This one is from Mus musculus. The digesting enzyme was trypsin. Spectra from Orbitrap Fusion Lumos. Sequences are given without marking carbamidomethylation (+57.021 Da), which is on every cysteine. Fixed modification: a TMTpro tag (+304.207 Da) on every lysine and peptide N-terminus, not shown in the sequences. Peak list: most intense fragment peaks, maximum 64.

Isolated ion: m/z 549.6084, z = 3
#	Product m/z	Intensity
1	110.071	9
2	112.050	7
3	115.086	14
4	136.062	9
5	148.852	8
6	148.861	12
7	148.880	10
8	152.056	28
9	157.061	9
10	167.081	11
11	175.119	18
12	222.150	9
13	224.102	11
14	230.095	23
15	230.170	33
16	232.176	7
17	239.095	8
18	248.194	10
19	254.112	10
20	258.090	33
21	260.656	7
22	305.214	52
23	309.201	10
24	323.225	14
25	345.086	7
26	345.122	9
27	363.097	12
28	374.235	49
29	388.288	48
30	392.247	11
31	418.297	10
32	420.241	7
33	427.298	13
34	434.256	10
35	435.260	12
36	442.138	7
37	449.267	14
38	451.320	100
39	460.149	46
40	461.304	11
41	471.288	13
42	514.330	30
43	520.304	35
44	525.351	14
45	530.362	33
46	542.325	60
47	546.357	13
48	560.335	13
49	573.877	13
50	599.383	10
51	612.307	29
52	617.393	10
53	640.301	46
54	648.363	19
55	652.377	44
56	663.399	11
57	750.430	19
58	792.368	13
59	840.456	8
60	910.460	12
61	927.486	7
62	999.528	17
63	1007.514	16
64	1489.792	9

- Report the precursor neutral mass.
  Taking the proton mass 1.00728 off the m/z and then multiplying by 3 gives 1645.803 Da.

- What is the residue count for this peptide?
  Peptide length = 9 residues.

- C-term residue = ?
  K = lysine.

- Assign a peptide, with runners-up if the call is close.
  {"S(ph)PAPCSDPK": 0.99}

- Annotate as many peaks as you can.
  {"305.214": "cleaved tag", "345.086": "int. CSD-H2O", "345.122": "int. PCS", "363.097": "int. CSD", "451.320": "y1+", "460.149": "int. PCSD", "471.288": "b2-H3PO4+", "530.362": "y2-H2O+", "542.325": "b3-H3PO4+", "612.307": "a3+", "640.301": "b3+", "663.399": "y3+", "750.430": "y4+", "910.460": "y5+", "1007.514": "y6+"}

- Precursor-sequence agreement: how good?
  theoretical_mz=549.6083; error=+0.1 ppm.

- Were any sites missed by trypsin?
  Missed sites: 0.